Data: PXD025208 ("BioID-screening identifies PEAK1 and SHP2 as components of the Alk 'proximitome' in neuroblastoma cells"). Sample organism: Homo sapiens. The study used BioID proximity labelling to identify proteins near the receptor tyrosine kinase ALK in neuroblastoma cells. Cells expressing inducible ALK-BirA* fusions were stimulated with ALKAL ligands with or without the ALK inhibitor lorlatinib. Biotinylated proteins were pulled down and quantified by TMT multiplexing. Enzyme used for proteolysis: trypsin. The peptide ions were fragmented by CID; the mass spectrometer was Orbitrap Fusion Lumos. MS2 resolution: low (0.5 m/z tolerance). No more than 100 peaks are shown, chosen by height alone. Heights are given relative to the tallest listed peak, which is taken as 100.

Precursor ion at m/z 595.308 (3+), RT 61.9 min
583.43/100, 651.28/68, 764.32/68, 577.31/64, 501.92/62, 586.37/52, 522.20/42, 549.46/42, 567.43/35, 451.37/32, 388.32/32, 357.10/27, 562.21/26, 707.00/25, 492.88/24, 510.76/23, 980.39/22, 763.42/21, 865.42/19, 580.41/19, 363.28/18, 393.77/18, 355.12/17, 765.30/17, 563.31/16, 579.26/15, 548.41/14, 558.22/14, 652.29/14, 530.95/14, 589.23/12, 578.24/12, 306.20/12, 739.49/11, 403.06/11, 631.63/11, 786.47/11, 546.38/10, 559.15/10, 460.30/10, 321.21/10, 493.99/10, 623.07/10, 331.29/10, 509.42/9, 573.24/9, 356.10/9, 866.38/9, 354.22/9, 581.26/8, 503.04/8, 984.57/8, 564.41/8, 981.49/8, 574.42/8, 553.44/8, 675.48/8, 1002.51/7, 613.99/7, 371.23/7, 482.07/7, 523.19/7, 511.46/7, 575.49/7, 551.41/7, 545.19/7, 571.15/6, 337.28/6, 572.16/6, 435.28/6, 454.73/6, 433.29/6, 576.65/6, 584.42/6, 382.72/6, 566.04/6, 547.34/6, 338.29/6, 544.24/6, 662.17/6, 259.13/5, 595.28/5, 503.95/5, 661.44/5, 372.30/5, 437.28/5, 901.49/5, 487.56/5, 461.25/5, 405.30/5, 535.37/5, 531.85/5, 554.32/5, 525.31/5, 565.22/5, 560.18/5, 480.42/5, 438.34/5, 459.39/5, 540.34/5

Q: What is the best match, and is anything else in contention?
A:
1. EELK(+304.21)DTLESEMR | firm, 99%

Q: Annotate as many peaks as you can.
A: b2 (259.13), y2 (306.20), y6++ (382.72), y7++ (433.29), y3 (435.28), b5++ (460.30), b6-H2O++ (501.92), b6++ (510.76), y4 (522.20), y4 iso1 (523.19), b7++ (567.43), parent-H2O+++ (589.23), y5 (651.28), y5 iso1 (652.29), b9++ (675.48), y9++ (707.00), y10++ (763.42), y6 (764.32), y6 iso1 (765.30), b4-H2O (786.47), y7 (865.42), y7 iso1 (866.38), b5-H2O (901.49), y8 (980.39), y8 iso1 (981.49), b6-H2O (1002.51)

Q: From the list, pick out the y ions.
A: y2, y3, y4, y5, y6, y7, y8, y9 and y10.

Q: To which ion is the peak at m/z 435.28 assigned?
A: m/z 435.28 corresponds to y3, i.e. the last 3 residues (EMR), charge 1+.

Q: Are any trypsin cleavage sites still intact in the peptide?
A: 1 (after K4).